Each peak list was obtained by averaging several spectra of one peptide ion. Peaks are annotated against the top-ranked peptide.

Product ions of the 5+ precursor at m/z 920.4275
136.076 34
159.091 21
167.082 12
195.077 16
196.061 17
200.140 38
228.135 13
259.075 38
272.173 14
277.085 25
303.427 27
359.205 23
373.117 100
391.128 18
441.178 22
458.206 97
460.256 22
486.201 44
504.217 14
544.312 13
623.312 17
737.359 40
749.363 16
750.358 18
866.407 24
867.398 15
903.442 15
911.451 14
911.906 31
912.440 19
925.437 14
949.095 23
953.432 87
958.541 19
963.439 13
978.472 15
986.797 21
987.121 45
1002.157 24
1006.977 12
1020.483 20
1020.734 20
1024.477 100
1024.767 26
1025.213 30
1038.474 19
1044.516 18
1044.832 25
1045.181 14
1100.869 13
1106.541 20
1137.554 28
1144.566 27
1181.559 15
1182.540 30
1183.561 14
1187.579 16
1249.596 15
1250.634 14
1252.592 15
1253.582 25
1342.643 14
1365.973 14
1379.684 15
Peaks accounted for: 272.17: y2; 359.21: y3; 460.26: y4; 623.31: y5; 737.36: y6; 866.41: y7; 953.43: y8; 1024.48: y9; 1137.55: y10; 1250.63: y11; 1379.68: y12; 1044.52: y26³⁺; 1106.54: y27³⁺; 277.09: b2; 391.13: b3; 504.22: b4; 259.08: b2-H2O; 373.12: b3-H2O; 486.20: b4-H2O; 200.14: internal NI-CO; 228.14: internal NI; 136.08: imm Y; 159.09: imm W; 867.40: y7 iso1
Possible identities:
  EM[+15.9949]NIADYDAELWQAM[+15.9949]EQEKVRQEEHIELIASENYTSPR (0.90)
PTMs: oxidation on M2 and oxidation on M15
Molecular formula: C196H301N53O71S2
Calculated monoisotopic mass: 4597.1013 Da
Source protein: Serine hydroxymethyltransferase (glyA, P0A825)
Position in protein: 5-42

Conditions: The biological material was derived from Escherichia coli. Fragmentation by HCD.